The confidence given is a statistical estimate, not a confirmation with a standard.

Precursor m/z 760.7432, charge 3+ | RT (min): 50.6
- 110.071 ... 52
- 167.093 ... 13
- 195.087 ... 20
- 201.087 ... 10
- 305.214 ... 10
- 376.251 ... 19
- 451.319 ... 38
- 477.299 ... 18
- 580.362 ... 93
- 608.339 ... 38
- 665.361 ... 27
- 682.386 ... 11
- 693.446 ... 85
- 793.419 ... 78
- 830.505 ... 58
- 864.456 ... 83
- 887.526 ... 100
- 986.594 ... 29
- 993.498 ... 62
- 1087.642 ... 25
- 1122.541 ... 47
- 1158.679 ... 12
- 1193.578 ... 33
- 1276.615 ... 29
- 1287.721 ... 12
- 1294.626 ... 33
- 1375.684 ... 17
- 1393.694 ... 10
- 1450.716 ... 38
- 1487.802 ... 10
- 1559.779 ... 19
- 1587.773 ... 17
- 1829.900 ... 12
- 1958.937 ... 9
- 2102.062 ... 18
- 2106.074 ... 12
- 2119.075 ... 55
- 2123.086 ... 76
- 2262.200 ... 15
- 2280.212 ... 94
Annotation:
110.071,imm. H
167.093,internal GH-CO
195.087,internal GH
201.087,internal AE
305.214,whole tag
376.251,b1
451.319,y1
477.299,b2
580.362,y2
608.339,b3
665.361,b4
693.446,y3
793.419,b5
830.505,y4
864.456,b6
887.526,y5
986.594,y6
993.498,b7
1087.642,y7
1122.541,b8
1158.679,y8
1193.578,b9
1276.615,b10-H2O
1287.721,y9
1294.626,b10
1375.684,b11-H2O
1393.694,b11
1450.716,b12
1487.802,y11
1559.779,a13
1587.773,b13
1829.900,b15
2280.212,precursor
First choice: [+304.2071]-ATMGQAEEATVGHIEK[+304.2071] - confident
Modifications: a TMTpro tag on the N-terminus and a TMTpro tag on K16
Chemical formula: C85[13C]14H164N22[15N]4O32S
Monoisotopic mass: 2279.2077 Da
Precursor mass error: +0.0 ppm
Explained intensity: 86%
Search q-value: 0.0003
Protein: A-kinase anchor protein 5 (Akap5, P24587)
Measured neutral mass: 2279.208 Da

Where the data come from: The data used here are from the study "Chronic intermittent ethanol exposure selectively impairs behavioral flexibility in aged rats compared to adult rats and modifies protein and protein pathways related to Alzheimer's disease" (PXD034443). The sample was sourced from Rattus norvegicus. Conditions of this sample: material: hippocampus; time: aged (70 weeks old at start); tmt mix: ethanol gavage and water gavage rats; fraction: 18. Peptides were generated by digestion with trypsin. The spectra were recorded on Q Exactive HF.